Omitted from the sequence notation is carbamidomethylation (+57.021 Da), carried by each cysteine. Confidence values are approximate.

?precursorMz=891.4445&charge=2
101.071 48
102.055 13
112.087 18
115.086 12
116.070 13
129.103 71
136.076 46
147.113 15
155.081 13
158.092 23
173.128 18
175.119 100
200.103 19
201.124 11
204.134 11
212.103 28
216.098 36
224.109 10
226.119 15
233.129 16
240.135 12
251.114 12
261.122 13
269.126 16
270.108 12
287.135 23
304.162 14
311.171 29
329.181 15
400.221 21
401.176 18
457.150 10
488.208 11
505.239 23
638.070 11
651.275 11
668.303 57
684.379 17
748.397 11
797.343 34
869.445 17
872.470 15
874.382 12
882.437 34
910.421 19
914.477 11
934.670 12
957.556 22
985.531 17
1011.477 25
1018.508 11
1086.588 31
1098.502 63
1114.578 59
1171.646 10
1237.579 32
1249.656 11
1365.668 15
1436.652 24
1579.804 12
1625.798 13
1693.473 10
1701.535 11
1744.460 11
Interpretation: LSQAQRSTLEYSNER - 0.99
Modified residues: none; Molecular formula: C73H120N24O28; Calculated mass: 1780.8704 Da; Error: +2.3 ppm; Precursor neutral mass: 1780.874 Da
Fragment matches: 101.07 = imm(Q), 102.06 = imm(E), 112.09 = imm(R-NH3), 136.08 = imm(Y), 158.09 = y1-NH3, 173.13 = a2, 175.12 = y1, 200.10 = int. QA, 201.12 = b2, 216.10 = int. SQ, 287.14 = y2-NH3, 304.16 = y2, 311.17 = b3-H2O, 329.18 = b3, 400.22 = b4, 401.18 = y3-NH3, 488.21 = y4-NH3, 505.24 = y4, 651.28 = y5-NH3, 668.30 = y5, 684.38 = b6, 797.34 = y6, 872.47 = b8, 882.44 = precursor-H2O++, 910.42 = y7, 985.53 = b9, 1011.48 = y8, 1086.59 = a10, 1098.50 = y9, 1114.58 = b10, 1237.58 = y10-NH3, 1436.65 = y12-NH3

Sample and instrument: Fragmentation was done with HCD. The peptides are synthetic standards.